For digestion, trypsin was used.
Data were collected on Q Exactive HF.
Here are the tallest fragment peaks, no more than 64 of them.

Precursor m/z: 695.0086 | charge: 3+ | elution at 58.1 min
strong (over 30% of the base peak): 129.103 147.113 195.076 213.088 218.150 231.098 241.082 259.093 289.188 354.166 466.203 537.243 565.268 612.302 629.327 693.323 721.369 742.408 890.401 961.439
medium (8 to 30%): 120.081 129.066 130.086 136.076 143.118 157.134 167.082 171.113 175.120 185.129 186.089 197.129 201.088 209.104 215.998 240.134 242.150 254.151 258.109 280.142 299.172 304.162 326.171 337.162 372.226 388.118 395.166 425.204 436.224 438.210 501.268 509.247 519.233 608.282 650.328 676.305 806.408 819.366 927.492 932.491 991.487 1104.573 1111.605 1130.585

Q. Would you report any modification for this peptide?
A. Yes. Modification entry: oxidation on M16.

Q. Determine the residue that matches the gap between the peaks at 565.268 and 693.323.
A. The difference is 128.055, which corresponds to glutamine (Q), residue mass 128.059.

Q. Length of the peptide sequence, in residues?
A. Residue count: 19.

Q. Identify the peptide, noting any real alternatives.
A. EEIAEQHAALGQIQEM[Oxidation]AAK 99%

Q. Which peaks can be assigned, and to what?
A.
129.10,y1-H2O
130.09,y1-NH3
143.12,LG-CO internal
147.11,y1
157.13,IA-CO internal
171.11,LG internal
185.13,IA internal
186.09,GQ internal
201.09,AE internal
209.10,HA internal
218.15,y2
231.10,a2
241.08,b2-H2O
242.15,QI internal
258.11,EQ internal
259.09,b2
280.14,HAA internal
289.19,y3
299.17,LGQ internal
337.16,QHA internal
354.17,b3-H2O
372.23,y4-CH4SO
395.17,EQH internal
425.20,b4-H2O
436.22,y4
466.20,AEQH internal
501.27,y5-CH4SO
565.27,y5
629.33,y6-CH4SO
676.31,y6-NH3
693.32,y6
742.41,y7-CH4SO
806.41,y7
819.37,b7-H2O
890.40,b8-H2O
927.49,y9-CH4SO
961.44,b9-H2O
991.49,y9
1104.57,y10
1111.61,y11-CH4SO

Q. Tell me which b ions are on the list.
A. b2.

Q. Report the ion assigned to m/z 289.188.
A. The signal at m/z 289.188 is annotated y3: the last 3 residues (AAK), charge 1+.

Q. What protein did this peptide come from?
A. Formate acetyltransferase (pflB, B4EV98, Proteus mirabilis), residues 222 to 240.